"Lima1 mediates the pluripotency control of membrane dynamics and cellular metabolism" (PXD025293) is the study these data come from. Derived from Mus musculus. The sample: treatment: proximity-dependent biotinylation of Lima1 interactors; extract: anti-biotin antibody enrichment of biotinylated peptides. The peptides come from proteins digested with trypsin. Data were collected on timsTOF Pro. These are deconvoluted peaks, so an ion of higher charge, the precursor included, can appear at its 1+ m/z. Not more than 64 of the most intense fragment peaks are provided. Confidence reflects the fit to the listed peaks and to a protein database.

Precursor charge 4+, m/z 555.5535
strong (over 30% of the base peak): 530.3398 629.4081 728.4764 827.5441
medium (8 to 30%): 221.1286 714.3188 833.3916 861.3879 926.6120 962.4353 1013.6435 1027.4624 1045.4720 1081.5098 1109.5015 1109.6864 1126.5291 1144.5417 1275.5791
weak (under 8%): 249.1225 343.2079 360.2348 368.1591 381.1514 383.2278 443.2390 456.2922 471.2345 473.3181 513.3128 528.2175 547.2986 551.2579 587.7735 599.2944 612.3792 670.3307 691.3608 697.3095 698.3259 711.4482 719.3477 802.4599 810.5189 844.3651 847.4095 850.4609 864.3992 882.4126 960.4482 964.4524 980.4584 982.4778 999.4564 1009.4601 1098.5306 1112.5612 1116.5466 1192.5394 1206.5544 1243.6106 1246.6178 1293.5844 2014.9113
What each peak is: {"360.2348": "y3 +GKR", "473.3181": "y4 +L", "530.3398": "y5 +G", "629.4081": "y6 +V", "728.4764": "y7 +V", "827.5441": "y8 +V", "926.6120": "y9 +V", "1013.6435": "y10 +S", "249.1225": "b2 +TF", "719.3477": "b6", "847.4095": "b7 +Q", "962.4353": "b8 +D", "1109.5015": "b9 +F", "1206.5544": "b10 +P", "1293.5844": "b11 +S", "343.2079": "y3-NH3", "456.2922": "y4-NH3", "513.3128": "y5-NH3", "612.3792": "y6-NH3", "711.4482": "y7-NH3", "810.5189": "y8-NH3", "1275.5791": "b11-H2O", "221.1286": "a2", "1081.5098": "a9", "368.1591": "int(FYG)", "381.1514": "int(HQD)", "383.2278": "int(PSVV)", "471.2345": "int(YGLH)", "528.2175": "int(HQDF)"}
Possible identities:
* TFYGLHQDFPSVVVVGLGKR | 99%
Modified residues: none
Formula: C104H159N27O27
Calculated monoisotopic mass: 2218.1899 Da
Error: -2.2 ppm
Explained intensity: 66%
Bonds covered: 13 of 19
Measured neutral mass: 2218.185 Da
Residues the ladder does not order: T1-F2, Y3-H6, G18-R20